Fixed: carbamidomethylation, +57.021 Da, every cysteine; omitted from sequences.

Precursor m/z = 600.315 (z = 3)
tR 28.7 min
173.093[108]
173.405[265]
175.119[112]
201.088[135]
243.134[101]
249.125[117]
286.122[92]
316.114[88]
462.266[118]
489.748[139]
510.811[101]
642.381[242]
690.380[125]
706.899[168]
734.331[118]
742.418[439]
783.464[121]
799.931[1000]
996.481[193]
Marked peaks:
y1 +R	175.119
y4 +SLS	462.266
y6 +EV	690.380
y12^2	642.381
y13^2 +E	706.899
y14^2 +A	742.418
y15^2 +D	799.931
b2 +AE	201.088
b3 +D	316.114
b10	996.481
a2	173.093
internal-IE	243.134
Plausible peptides:
1. AEDAEGRPAVIEVSLSR - 99%
PTMs: none
Calculated mass: 1797.9221 Da
Intensity explained: 75%
Bond coverage: 8 of 16
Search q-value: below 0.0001
Protein: DUF4268 domain-containing protein (FEAC_03630, A0A0D8FXP1)
Protein positions: 62-78
Measured neutral mass: 1797.923 Da
Order taken from the database: A1-E2, G6-V10, E12-V13, S14-S16

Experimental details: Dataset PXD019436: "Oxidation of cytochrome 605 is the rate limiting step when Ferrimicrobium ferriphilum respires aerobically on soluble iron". Sample species: Ferrimicrobium acidiphilum DSM 19497. The sample: strain: DSM 19497; material: cells. Digestion of the proteins employed trypsin. Which instrument and fragmentation? Orbitrap Fusion and HCD.